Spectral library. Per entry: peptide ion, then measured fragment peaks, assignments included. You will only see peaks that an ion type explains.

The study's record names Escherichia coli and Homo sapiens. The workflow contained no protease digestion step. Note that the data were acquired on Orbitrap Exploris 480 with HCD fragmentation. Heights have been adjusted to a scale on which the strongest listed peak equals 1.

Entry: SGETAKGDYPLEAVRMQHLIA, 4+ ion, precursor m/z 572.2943
110.071 | 1.000 [Imm-H]
117.066 | 0.265 [a2]
136.076 | 0.843 [Imm-Y]
145.061 | 0.364 [b2]
203.139 | 0.212 [y2]
274.102 | 0.119 [b3]
446.189 | 0.073 [b5]
459.926 | 0.087 [y12+++]
584.324 | 0.108 [y10++]
614.326 | 0.056 [y16+++]
640.863 | 0.117 [y11++]
689.386 | 0.220 [y12++]
728.311 | 0.069 [b8-H2O]
746.331 | 0.484 [b8]
828.440 | 0.082 [y14++]
853.401 | 0.105 [b16++]
856.946 | 0.072 [y15++]
857.446 | 0.088 [y15++ M+1]
891.385 | 0.102 [b9-H2O]
909.393 | 0.376 [b9]
917.445 | 0.146 [b17++]
1062.555 | 0.096 [y19-H2O++]
Assignment confidence: high